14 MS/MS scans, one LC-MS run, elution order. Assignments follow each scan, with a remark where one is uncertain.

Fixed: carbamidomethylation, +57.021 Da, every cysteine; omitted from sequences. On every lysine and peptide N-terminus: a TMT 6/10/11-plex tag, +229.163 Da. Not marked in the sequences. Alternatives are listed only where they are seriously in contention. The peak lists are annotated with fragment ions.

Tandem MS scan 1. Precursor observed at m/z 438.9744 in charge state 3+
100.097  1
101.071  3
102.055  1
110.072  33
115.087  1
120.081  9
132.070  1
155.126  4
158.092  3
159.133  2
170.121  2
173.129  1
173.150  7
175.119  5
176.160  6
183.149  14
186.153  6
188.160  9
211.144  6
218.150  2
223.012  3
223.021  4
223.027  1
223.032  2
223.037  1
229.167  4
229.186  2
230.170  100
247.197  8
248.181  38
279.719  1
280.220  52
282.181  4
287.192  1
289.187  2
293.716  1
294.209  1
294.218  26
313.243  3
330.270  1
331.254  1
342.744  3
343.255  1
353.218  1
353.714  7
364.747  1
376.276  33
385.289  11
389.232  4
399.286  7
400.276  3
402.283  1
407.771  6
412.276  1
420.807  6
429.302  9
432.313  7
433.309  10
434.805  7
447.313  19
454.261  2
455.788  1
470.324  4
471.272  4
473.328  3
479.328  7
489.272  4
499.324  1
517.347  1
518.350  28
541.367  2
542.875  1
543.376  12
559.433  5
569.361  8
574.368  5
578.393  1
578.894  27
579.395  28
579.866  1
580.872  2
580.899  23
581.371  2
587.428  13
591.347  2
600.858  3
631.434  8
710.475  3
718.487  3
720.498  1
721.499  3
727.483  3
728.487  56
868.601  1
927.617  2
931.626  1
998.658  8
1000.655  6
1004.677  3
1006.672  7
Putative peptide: no peptide assigned

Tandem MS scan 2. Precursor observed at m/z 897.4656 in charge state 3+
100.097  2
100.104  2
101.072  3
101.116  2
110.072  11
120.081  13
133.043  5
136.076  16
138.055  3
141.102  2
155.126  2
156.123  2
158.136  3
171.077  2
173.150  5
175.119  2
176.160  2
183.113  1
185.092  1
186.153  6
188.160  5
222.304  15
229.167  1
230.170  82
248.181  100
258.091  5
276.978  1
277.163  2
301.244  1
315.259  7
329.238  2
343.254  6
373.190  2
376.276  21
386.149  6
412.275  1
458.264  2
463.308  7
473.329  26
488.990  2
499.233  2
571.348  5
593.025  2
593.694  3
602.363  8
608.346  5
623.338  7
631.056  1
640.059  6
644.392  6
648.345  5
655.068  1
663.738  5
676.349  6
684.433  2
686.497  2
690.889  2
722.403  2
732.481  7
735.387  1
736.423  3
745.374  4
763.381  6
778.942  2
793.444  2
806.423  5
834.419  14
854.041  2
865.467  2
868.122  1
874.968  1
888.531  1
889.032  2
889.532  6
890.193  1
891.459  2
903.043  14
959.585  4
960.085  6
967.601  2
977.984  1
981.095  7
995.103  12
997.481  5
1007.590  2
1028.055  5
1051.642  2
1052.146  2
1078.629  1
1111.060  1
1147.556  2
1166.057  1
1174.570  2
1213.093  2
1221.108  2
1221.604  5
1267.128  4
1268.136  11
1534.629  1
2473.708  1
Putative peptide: unassigned

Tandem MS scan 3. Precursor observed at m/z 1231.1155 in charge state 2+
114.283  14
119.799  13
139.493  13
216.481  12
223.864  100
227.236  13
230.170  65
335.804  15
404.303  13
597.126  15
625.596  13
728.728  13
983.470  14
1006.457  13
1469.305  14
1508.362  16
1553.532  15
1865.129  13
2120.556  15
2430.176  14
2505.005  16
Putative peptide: no reliable match

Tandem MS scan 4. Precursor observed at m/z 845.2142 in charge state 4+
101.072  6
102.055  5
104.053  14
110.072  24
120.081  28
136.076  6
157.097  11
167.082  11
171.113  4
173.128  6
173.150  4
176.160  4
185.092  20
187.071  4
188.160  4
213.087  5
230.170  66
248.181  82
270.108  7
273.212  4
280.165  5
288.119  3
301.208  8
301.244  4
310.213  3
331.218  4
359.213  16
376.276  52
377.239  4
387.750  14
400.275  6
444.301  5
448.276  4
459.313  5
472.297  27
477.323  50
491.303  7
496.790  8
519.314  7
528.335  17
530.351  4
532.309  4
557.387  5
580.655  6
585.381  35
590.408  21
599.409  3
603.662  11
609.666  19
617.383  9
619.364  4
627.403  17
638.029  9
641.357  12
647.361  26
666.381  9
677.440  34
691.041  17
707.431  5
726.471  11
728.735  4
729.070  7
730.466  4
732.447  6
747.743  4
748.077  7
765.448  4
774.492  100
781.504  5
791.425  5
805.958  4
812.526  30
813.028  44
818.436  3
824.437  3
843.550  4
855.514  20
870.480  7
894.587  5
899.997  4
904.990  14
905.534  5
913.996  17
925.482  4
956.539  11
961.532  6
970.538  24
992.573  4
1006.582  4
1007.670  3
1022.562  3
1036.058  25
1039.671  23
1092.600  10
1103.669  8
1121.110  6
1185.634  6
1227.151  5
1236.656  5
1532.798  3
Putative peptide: none found
Several fragments fit a peptide of similar m/z: ELLPVLISAM[+15.9949]K (2+, m/z 844.53): y1 376.276, b2 472.297, b3 585.381, b5 781.504, b6 894.587, b7 1007.670, y8 1103.669

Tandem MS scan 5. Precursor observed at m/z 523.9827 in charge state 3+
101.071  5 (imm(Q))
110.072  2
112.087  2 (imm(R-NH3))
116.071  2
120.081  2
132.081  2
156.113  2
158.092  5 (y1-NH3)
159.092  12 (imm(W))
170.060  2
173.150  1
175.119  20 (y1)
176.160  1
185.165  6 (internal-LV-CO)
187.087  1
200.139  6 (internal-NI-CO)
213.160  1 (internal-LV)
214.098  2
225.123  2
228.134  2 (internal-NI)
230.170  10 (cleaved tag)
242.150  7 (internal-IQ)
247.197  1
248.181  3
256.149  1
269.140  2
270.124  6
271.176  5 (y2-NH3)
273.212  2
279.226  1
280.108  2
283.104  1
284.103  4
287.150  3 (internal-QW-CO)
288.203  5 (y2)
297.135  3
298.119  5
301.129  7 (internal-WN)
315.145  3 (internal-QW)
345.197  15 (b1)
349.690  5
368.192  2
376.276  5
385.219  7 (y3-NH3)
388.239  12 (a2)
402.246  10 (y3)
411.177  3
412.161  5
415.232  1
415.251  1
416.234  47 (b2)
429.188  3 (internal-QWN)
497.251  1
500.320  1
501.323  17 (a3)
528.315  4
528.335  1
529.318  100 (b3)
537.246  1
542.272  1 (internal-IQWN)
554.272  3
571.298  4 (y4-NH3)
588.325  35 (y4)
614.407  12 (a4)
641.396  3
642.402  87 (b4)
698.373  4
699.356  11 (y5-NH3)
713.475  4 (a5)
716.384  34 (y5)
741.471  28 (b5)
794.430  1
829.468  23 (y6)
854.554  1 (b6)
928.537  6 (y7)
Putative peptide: DALLVIQWNIR
Probability: 99%

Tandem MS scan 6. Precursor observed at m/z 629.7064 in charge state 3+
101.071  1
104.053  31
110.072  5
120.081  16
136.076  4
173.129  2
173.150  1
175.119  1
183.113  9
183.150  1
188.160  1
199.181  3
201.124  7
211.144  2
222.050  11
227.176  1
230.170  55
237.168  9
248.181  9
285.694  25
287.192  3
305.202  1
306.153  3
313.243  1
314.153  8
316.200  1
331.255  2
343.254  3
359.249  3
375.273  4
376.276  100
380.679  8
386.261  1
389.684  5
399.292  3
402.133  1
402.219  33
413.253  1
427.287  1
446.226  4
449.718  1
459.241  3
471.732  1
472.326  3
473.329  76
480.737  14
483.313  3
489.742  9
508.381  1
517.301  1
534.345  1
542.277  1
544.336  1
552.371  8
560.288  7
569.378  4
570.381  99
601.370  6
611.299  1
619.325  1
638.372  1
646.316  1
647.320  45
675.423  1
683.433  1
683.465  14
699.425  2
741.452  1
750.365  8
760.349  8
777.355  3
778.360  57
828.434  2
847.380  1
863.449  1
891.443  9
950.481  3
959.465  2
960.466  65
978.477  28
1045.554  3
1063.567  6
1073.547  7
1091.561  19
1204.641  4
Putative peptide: no peptide assigned

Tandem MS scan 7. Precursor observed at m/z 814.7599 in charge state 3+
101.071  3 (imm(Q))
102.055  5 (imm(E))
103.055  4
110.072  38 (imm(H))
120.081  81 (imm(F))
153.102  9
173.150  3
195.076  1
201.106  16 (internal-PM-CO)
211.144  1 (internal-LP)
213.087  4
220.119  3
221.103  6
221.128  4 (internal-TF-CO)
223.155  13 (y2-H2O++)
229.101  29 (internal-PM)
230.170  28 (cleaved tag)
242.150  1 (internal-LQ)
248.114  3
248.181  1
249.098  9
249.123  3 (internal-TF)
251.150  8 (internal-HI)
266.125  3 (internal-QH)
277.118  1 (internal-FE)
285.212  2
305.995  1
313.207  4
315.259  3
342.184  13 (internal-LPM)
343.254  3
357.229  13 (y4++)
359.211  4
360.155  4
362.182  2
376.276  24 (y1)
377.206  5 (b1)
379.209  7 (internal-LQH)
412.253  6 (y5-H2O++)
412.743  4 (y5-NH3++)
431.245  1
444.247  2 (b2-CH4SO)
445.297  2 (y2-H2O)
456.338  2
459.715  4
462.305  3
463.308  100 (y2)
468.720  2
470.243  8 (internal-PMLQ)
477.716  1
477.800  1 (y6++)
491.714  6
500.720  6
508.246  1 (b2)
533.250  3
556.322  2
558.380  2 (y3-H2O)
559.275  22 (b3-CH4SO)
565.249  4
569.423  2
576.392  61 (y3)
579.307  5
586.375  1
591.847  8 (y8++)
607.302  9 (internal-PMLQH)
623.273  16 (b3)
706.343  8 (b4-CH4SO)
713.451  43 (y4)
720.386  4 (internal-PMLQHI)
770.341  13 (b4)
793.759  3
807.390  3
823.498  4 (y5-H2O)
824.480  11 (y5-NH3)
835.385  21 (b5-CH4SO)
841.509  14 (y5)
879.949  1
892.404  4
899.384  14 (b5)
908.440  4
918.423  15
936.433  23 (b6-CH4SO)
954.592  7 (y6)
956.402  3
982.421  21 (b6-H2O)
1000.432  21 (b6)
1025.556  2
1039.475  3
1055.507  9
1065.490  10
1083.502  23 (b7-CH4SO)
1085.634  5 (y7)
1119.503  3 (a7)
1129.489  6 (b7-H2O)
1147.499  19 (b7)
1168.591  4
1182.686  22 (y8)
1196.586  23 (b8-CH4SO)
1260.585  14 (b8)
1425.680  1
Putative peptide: M[+15.9949]MDFETFLPMLQHISK
Probability: 90%
Other candidates: MM[+15.9949]DFETFLPMLQHISK (10%)
Same sequence; the site is what is uncertain.

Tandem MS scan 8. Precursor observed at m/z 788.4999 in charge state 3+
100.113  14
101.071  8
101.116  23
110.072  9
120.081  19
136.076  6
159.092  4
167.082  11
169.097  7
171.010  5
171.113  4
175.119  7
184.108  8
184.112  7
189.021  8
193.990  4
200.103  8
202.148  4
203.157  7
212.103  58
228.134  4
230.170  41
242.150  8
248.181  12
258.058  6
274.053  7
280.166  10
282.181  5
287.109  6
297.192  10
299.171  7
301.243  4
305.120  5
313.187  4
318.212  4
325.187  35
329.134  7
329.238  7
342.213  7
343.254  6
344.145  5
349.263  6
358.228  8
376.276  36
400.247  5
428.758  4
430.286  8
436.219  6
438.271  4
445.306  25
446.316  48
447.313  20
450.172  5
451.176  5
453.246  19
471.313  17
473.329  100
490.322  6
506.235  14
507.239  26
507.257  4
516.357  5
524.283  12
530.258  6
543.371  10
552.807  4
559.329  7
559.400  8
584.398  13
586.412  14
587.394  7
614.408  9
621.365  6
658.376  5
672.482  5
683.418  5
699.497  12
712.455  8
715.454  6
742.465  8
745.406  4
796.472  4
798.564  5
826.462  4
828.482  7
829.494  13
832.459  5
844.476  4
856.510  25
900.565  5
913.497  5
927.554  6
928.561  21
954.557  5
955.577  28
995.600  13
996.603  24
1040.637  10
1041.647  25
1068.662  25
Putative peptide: unidentified

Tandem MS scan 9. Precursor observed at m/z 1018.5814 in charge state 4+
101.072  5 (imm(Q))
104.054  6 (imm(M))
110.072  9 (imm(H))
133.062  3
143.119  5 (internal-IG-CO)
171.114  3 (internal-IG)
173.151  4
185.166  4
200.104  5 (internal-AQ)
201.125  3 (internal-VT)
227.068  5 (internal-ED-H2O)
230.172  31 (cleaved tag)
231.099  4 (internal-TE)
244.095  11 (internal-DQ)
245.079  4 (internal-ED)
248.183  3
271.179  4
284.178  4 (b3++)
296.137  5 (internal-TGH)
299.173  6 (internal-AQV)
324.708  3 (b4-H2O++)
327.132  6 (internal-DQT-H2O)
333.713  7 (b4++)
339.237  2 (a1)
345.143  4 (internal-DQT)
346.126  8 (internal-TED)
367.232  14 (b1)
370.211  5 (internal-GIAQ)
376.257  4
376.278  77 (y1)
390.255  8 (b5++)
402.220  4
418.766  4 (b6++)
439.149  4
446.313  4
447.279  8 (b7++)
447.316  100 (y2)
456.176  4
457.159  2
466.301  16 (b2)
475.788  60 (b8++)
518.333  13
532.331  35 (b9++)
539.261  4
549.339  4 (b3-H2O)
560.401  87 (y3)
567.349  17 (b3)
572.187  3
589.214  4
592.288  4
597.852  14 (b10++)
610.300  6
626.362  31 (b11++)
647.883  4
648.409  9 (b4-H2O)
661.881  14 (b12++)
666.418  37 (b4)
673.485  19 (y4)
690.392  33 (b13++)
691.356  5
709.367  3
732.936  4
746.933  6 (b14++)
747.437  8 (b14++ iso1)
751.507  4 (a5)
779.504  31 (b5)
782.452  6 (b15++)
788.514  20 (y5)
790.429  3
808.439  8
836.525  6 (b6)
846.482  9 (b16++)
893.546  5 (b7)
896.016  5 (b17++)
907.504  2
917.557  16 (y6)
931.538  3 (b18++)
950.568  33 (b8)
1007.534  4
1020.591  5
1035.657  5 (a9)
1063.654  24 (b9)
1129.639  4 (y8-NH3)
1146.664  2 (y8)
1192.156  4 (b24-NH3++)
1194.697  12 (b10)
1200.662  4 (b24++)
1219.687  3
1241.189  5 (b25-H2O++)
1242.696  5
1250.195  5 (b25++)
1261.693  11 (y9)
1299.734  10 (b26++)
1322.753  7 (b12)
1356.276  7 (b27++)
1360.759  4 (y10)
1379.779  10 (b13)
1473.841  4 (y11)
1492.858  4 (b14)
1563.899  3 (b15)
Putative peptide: HVTVIGGGLMGAGIAQVAAATGHTVVLVDQTEDILAK
Probability: 90%

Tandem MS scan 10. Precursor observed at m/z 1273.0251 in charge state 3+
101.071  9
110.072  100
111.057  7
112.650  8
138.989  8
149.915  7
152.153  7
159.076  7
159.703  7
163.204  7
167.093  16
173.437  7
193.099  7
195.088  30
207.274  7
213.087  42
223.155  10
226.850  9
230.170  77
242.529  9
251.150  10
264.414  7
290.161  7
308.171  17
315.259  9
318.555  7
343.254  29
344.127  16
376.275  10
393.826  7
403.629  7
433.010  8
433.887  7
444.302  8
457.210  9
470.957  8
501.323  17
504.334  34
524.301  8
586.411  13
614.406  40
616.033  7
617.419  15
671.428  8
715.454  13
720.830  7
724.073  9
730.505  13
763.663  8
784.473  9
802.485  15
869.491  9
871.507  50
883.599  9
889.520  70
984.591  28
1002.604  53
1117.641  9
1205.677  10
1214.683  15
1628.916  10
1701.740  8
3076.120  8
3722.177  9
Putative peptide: unknown

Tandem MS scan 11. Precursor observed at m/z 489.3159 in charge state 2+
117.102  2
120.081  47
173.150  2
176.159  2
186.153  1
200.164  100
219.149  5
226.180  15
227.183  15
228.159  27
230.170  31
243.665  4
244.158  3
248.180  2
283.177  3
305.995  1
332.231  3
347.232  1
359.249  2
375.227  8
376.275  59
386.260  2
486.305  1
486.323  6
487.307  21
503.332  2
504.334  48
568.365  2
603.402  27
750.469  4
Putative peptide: no reliable match

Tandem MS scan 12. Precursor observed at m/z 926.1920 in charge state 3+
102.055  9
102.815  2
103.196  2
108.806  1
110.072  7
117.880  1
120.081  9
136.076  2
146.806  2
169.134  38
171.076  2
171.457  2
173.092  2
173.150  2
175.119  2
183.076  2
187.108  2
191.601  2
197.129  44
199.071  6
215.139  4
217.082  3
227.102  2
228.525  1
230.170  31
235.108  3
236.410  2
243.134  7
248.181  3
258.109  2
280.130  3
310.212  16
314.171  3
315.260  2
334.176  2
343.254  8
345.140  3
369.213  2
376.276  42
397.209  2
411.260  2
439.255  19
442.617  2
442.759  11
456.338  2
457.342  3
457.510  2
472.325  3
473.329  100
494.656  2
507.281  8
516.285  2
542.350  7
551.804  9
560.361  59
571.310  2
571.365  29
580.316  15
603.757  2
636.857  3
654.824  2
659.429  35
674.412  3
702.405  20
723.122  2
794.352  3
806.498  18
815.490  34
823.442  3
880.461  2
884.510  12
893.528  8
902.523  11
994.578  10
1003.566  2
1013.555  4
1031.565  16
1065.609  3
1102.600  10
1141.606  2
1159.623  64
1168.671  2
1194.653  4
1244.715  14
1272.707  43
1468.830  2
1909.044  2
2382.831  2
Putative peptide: unknown

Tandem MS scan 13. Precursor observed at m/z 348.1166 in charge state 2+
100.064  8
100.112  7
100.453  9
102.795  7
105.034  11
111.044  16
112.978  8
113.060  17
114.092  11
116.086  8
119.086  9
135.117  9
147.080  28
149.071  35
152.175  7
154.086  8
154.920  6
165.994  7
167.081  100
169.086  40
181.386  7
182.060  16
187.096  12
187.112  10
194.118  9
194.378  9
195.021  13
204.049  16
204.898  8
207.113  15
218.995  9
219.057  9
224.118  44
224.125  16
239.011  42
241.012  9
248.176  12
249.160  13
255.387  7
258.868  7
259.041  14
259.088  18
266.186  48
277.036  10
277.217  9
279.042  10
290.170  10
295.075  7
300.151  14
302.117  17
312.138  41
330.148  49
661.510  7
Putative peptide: no confident match

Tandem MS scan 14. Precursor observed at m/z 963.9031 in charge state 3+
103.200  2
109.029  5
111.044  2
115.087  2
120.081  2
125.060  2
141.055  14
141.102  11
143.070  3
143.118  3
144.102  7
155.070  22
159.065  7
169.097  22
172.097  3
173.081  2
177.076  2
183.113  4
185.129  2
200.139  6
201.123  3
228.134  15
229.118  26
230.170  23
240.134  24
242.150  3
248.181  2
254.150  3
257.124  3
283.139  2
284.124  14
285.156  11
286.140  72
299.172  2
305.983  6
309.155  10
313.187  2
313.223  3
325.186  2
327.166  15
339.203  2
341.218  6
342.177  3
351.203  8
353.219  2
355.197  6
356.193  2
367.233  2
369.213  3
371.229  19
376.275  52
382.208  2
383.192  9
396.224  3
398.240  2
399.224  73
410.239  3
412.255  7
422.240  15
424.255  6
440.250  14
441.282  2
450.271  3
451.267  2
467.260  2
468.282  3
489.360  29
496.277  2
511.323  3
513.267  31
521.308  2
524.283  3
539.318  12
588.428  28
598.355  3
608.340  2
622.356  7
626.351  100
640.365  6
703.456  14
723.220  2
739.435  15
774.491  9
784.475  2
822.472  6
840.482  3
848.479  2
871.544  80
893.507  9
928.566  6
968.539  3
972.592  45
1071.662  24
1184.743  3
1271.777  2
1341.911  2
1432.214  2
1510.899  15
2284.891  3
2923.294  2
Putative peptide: none found

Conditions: Species of origin: Mus musculus. Digestion protease: trypsin. MS2 spectra: HCD, acquired on Q Exactive.